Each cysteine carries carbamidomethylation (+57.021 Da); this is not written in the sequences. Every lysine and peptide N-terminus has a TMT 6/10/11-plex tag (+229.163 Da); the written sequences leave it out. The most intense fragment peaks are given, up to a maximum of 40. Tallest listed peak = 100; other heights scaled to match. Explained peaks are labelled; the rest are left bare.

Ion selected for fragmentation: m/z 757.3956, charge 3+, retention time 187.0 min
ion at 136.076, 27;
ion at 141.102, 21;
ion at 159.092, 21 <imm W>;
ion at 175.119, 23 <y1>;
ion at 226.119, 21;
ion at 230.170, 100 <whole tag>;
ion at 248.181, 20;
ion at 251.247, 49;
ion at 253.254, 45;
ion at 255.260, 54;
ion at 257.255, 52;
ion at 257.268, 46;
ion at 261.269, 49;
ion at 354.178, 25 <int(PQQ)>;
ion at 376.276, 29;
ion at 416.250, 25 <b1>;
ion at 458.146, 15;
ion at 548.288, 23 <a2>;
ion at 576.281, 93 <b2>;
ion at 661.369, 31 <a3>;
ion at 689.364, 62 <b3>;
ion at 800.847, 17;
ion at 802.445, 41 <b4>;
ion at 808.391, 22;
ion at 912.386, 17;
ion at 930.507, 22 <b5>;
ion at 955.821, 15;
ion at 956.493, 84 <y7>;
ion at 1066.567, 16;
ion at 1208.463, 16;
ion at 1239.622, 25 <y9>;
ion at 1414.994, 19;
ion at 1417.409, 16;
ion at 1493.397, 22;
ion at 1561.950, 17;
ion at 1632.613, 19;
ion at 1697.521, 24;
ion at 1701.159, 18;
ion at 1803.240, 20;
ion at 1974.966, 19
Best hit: WCIIQTPWPQQWIER [very high, 99%]
Modifications: only the fixed ones
Molecular formula: C104[13C]4H157N26[15N]O25S
Organism: Mytilus galloprovincialis
Observed mass: 2269.165 Da
Residues whose order the peaks leave open: P7-W8, P9-E14

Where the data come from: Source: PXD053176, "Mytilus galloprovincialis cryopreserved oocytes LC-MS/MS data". Sample: Mytilus galloprovincialis. The proteins were cleaved with trypsin. Acquisition was done on LTQ Orbitrap Elite.